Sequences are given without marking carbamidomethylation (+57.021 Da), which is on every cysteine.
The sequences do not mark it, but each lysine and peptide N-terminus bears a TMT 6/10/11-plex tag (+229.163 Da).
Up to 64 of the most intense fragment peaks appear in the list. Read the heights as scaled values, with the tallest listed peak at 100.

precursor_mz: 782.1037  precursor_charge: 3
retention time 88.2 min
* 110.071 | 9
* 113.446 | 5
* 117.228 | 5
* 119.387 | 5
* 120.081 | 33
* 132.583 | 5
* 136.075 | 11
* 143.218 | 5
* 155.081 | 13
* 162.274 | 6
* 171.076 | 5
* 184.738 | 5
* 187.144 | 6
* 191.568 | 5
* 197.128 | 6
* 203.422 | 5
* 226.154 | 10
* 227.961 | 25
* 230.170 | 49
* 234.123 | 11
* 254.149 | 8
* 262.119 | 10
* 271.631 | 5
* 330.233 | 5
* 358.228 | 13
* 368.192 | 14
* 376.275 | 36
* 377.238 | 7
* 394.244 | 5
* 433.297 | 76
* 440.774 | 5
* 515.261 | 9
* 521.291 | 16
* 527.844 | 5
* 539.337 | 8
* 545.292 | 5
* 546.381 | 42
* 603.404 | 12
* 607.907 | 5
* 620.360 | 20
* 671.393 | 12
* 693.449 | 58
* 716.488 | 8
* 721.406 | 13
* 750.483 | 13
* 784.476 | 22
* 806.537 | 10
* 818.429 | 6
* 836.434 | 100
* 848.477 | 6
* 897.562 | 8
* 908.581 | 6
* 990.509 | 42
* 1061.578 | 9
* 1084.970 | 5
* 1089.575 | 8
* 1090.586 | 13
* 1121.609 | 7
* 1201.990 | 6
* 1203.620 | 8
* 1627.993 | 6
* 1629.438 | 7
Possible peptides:
  QYVTDPGVNFSTIFIGK	near certain
Mods: only the fixed ones
Elemental formula: C104[13C]8H172N22[15N]2O30
Share of listed intensity explained: 68%
Cleavages seen: 13 of 16
Protein: ATP-dependent chromatin assembly factor large subunit (Acf, Q9V9T4)
Residues whose order the peaks leave open: P6-G7, F10-T12
Explained peaks: {"imm(F)": 120.081, "imm(Y)": 136.075, "int(PG)": 155.081, "cleaved tag": 230.170, "int(NF-CO)": 234.123, "int(PGV)": 254.149, "int(NF)": 262.119, "a1+": 330.233, "b1+": 358.228, "int(PGVN)": 368.192, "y1+": 376.275, "y2+": 433.297, "int(PGVNF)": 515.261, "b2+": 521.291, "y3+": 546.381, "b3+": 620.360, "y4+": 693.449, "b4+": 721.406, "y5+": 806.537, "b5-H2O+": 818.429, "b5+": 836.434, "b7+": 990.509, "a8+": 1061.578, "b8+": 1089.575, "b9+": 1203.620}

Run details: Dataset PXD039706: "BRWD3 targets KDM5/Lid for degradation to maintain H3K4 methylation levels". Taxonomy: Drosophila melanogaster. Sample conditions: material: embryos; time: 18-24 h after egg laying; extract: anti-HA immunoprecipitation; mixed conditions: BRWD3-HA IP and Oregon-R control IP, 3 replicates each. Digestion of the proteins employed trypsin. Fragmentation was carried out by HCD, with Orbitrap Fusion as the instrument.